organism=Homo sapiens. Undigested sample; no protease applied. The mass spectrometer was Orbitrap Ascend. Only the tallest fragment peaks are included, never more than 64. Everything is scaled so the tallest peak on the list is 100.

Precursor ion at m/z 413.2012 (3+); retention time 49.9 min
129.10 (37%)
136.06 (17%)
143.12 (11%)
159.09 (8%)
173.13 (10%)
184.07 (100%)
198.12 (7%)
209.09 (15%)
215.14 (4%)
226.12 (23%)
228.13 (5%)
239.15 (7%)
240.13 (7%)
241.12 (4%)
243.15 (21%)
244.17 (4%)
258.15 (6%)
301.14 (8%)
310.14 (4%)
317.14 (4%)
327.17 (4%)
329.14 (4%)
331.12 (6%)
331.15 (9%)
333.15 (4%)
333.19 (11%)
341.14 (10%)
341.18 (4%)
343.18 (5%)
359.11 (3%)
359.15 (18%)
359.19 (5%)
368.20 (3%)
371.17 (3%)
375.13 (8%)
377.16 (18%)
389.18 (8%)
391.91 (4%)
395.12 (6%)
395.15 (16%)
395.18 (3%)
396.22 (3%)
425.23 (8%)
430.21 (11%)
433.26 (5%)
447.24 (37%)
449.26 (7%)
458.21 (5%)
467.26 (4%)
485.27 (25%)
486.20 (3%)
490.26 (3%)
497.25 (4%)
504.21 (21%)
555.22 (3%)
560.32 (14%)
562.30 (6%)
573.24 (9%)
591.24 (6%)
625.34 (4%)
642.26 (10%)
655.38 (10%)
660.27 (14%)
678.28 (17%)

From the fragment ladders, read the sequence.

The precursor sits at m/z 413.2012 with charge 3+, so the neutral mass is 1236.582 Da.

Series: y; read from: C-terminus; start: water plus a proton (19.018):
y2 333.19: +314.17 = a mass that would fit K + W
y3 447.24: +114.05 = N
y4 560.32: +113.08 = L/I
From: last y ion; to: whole peptide (MH+); difference: 677.27 = a gap (residues unknown)

b series, N-terminal residue first, counted from a proton (1.007):
b2 258.15: +257.14 = a mass that would fit E + K, or R + T
b3 389.18: +131.03 = M
b4 504.21: +115.03 = D
b5 591.24: +87.03 = S
b6 678.28: +87.04 = S

What the steps support is (257.14 Da)MDSSLN(314.17 Da); they leave the rest open. Read L as L or I.

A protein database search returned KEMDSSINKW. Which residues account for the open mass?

KE accounts for the 257.14 gap (calc. 257.138).
KW accounts for the 314.17 gap (calc. 314.174).
Its calculated mass is 1236.581 Da, and the precursor gives 1236.582.

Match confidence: 0.99
Assigned peaks:
* 159.09 = imm W
* 240.13 = b2-H2O
* 241.12 = b2-NH3
* 258.15 = b2
* 333.19 = y2
* 359.19 = y6-NH3 2+
* 371.17 = b3-H2O
* 389.18 = b3
* 430.21 = y3-NH3
* 447.24 = y3
* 486.20 = b4-H2O
* 504.21 = b4
* 560.32 = y4
* 573.24 = b5-H2O
* 591.24 = b5
* 660.27 = b6-H2O
* 678.28 = b6